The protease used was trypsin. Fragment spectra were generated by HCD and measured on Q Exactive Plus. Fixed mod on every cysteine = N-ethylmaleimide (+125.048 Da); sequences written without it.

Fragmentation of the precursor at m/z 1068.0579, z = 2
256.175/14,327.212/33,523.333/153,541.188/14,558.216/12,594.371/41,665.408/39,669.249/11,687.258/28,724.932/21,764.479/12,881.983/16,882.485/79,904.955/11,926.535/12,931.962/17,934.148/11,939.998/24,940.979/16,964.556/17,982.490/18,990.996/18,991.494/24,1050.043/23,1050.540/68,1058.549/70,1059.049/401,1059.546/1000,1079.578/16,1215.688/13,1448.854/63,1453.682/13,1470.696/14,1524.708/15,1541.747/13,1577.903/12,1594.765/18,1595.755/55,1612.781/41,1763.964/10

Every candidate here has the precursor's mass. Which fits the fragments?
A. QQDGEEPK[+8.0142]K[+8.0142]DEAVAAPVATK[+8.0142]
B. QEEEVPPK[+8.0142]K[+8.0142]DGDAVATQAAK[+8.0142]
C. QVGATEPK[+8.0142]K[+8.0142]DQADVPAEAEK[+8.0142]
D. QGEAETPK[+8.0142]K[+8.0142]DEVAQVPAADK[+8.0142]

QQDGEEPK[+8.0142]K[+8.0142]DEAVAAPVATK[+8.0142], labeled A. Matching b and y ions: 22 for A, 2 for B, 1 for C and 1 for D.

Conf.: almost certain
Interpreted peaks: 1059.546 is p-NH3²⁺; 1059.049 is p-H2O²⁺; 523.333 is y5; 882.485 is y17²⁺; 1448.854 is y14; 1595.755 is b15-NH3; 594.371 is y6; 1612.781 is b15; 665.408 is y7; 327.212 is y3; 687.258 is b6; 991.494 is b19²⁺+i; 939.998 is y18²⁺; 724.932 is y14²⁺; 990.996 is b19²⁺; 1594.765 is b15-H2O; 982.490 is b19-NH3²⁺; 964.556 is y10; 931.962 is b18-NH3²⁺; 1079.578 is y11; 1524.708 is b14-NH3; 1470.696 is b13; 541.188 is b5-NH3; 256.175 is y2; 1541.747 is b14; 1215.688 is y12; 1453.682 is b13-NH3; 1577.903 is y15; 558.216 is b5; 764.479 is y8; 669.249 is b6-H2O; 904.955 is b17²⁺; 1763.964 is y17